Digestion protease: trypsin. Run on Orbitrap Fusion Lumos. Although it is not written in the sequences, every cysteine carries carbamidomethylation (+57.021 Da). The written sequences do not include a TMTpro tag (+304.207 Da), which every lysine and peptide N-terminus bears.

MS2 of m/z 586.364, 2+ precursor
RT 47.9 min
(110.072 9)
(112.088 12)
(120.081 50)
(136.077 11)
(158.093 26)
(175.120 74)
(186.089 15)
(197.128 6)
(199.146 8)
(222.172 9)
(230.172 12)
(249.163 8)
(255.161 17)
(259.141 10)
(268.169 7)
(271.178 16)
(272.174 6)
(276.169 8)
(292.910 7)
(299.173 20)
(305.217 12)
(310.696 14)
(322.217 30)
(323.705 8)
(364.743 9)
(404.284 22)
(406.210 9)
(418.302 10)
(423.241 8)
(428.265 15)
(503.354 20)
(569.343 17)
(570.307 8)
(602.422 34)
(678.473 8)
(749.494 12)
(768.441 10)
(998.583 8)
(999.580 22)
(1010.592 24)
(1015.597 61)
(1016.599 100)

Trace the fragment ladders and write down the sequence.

Precursor at m/z 586.364 and 2+, hence neutral mass 1170.713 Da.

The y series is read from the C-terminus and starts from water plus a proton (19.018):
y1 175.120: +156.102 = R
y2 276.169: +101.049 = T
y3 423.241: +147.072 = F
y4 570.307: +147.066 = F
y6 768.441: +198.134 = a mass that would fit V + V
Step from the final y ion to the whole peptide (MH+): 403.28 = V with the terminal +304.21

The b ladder begins at 1.007 (a proton) and is read from the N-terminus:
b1 404.284: +403.277 = V with the terminal +304.21
b2 503.354: +99.070 = V
b3 602.422: +99.068 = V
b4 749.494: +147.072 = F
Beyond the last b ion, up to the whole peptide (MH+, less water): 404.22 = a gap (residues unknown)

The matching sequence is VVVFFTR, which has a calculated mass of 1170.709 Da.

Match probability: 0.99
Peak annotations: 175.120 y1+, 120.081 imm F, 602.422 b3+, 158.093 y1-NH3+, 404.284 b1+, 503.354 b2+, 305.217 intact tag, 749.494 b4+, 112.088 imm R-NH3, 768.441 y6+, 259.141 y2-NH3+, 406.210 y3-NH3+, 570.307 y4+, 423.241 y3+, 276.169 y2+